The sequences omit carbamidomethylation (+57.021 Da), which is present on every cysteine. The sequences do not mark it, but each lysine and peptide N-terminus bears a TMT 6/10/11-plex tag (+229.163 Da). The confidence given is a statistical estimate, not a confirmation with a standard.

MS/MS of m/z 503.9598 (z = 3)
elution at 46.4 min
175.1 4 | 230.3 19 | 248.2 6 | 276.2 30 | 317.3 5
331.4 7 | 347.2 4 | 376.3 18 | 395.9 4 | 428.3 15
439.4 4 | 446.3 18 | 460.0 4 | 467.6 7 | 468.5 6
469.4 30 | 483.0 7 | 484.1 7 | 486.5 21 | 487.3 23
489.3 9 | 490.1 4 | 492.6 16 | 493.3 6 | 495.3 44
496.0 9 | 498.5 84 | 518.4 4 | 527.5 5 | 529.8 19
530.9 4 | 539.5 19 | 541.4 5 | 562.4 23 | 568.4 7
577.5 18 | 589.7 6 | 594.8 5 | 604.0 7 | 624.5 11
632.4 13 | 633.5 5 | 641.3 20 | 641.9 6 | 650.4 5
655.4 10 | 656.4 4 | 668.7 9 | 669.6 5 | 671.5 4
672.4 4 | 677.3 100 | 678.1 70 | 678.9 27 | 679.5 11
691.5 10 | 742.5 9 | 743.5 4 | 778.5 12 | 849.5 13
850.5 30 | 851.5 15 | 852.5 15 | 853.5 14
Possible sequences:
- VVVTNLNGHTAR, probability 80%
Precursor neutral mass: 1508.858 Da
Annotation:
  175.1 y1
  347.2 y3
  428.3 b2 or b6^2
  492.6 y9^2
  527.5 b3
  541.4 y5
  655.4 y6
  656.4 y6 isotope
  668.7 b11^2
  742.5 b5
  743.5 b5 isotope

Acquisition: Sampled organism(s): Homo sapiens. The proteins were cleaved with trypsin. Fragmentation was carried out by CID, with Orbitrap Fusion Lumos as the instrument. Expect fragment mass errors of up to 0.5 m/z.